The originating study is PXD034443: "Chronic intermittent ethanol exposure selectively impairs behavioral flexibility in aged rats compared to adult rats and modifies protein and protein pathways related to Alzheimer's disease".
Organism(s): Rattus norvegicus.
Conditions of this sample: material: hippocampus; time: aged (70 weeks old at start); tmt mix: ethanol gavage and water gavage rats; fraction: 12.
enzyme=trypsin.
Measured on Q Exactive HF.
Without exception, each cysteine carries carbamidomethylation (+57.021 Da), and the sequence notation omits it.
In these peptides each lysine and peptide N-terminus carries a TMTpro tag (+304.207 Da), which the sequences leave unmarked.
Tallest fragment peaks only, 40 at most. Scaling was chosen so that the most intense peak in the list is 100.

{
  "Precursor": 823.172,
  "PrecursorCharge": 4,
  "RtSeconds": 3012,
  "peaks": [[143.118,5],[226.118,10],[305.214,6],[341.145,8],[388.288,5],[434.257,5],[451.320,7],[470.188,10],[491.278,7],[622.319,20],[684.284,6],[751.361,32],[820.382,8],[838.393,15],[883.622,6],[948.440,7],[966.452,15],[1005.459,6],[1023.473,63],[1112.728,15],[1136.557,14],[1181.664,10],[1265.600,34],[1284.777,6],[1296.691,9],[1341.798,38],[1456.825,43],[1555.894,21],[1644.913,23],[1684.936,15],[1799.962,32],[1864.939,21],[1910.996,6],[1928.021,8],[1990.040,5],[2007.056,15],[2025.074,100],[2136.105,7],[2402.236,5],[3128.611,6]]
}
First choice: EGMESQGLEPQDEVDGGDTQKK
Confidence: high
Next best: none
Monoisotopic mass: 3288.6602 Da
Share of listed intensity explained: 87%
Bond coverage: 19 of 21
Organism: Rattus norvegicus
Order not shown by the fragments: G17-D18, T19-Q20
Assignments:
ion	m/z
int PQ	226.12
whole tag	305.21
int PQD	341.15
b1	434.26
y1	451.32
int EPQD	470.19
b2	491.28
b3	622.32
int PQDEVD	684.28
b4	751.36
b5-H2O	820.38
b5	838.39
y2	883.62
b6-H2O	948.44
b6	966.45
b7-H2O	1005.46
b7	1023.47
y4	1112.73
b8	1136.56
b9	1265.60
y6	1284.78
y7	1341.80
y8	1456.83
y9	1555.89
y10	1684.94
y11	1799.96
y12-NH3	1911.00
y12	1928.02
y13-H2O	2007.06
y13	2025.07
y14-H2O	2136.11